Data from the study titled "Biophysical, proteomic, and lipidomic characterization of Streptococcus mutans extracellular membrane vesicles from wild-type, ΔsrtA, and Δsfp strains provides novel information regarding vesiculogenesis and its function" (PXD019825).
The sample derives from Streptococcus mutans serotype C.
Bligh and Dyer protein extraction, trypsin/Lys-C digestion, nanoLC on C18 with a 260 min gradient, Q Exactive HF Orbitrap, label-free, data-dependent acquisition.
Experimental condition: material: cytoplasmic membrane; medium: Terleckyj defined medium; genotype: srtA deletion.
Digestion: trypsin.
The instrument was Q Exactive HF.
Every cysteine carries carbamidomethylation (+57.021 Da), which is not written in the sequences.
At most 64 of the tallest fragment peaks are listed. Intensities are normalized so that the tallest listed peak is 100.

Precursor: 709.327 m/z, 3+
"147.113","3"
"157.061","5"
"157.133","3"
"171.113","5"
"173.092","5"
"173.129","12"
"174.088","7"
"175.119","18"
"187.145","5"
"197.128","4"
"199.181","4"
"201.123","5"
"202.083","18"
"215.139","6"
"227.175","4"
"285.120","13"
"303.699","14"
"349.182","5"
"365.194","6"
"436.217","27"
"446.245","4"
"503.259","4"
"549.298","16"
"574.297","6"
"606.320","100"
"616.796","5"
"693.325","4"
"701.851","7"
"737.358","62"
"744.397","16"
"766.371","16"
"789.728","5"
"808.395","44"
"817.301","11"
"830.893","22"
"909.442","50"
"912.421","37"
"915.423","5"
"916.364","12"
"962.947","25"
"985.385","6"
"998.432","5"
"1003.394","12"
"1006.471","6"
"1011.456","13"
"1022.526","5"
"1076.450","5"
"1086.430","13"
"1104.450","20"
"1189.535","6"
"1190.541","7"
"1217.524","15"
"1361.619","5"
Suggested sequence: NSTYEEAVSTLTAMGISSSR with a sodium ion in place of a proton (+21.982 Da) (unlocalised) (prob. 0.90)
Protein: Serine/threonine-protein kinase StkP (pknB, A0AAX1K050)
Position in protein: 513-532
Peak labels: 171.113 = internal AV, 173.092 = internal TA, 173.129 = internal IS-CO, 174.088 = a2+, 175.119 = y1+, 187.145 = internal TL-CO, 197.128 = internal TL-H2O, 201.123 = internal IS, 202.083 = b2+, 215.139 = internal TL, 285.120 = b3-H2O+, 349.182 = y3+, 436.217 = y4+, 503.259 = y10-NH3++, 549.298 = y5+, 606.320 = y6+, 737.358 = y7+, 766.371 = y15++, 808.395 = y8+, 817.301 = b7+, 830.893 = y16++, 909.442 = y9+, 912.421 = y17++, 916.364 = b8+, 962.947 = y18++, 985.385 = b9-H2O+, 1003.394 = b9+, 1006.471 = y19++, 1022.526 = y10+, 1076.450 = a10+, 1086.430 = b10-H2O+, 1104.450 = b10+, 1189.535 = a11+, 1190.541 = a11+ isotope, 1217.524 = b11+